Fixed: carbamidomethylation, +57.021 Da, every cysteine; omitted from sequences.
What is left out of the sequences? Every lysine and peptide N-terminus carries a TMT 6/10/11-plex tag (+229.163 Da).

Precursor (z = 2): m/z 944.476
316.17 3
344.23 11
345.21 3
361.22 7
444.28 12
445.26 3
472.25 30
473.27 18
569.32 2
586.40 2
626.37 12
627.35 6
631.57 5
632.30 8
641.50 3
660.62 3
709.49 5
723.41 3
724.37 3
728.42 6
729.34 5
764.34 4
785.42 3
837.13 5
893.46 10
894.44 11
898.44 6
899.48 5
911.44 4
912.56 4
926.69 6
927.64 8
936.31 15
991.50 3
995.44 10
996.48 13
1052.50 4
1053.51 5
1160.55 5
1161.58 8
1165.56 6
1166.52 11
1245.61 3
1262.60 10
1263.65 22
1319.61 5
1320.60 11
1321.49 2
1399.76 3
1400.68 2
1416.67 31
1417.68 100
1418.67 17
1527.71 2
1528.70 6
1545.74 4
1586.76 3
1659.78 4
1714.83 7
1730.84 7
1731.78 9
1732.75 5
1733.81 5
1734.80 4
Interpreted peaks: 316.17 a1; 344.23 b1; 444.28 a2; 472.25 b2; 569.32 b3; 626.37 b4; 627.35 b4 M+1; 723.41 b5; 728.42 y8; 785.42 y9; 893.46 b7; 898.44 y10; 936.31 precursor-NH3++; 995.44 y11; 1052.50 y12; 1160.55 b10; 1165.56 y13; 1245.61 y14-NH3; 1262.60 y14; 1319.61 y15; 1416.67 y16; 1527.71 y17-NH3
Rank 1: NQPGPP[Oxidation]GPP[Oxidation]GPP[Oxidation]GSAGAR
Match probability: 70%

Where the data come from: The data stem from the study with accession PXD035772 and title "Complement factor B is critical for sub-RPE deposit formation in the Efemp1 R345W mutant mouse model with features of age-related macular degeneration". The sample originates from Mus musculus. Protease for the digest: trypsin. Acquisition: CID on Orbitrap Fusion Lumos. Fragment masses are of low resolution, good to about 0.5 m/z.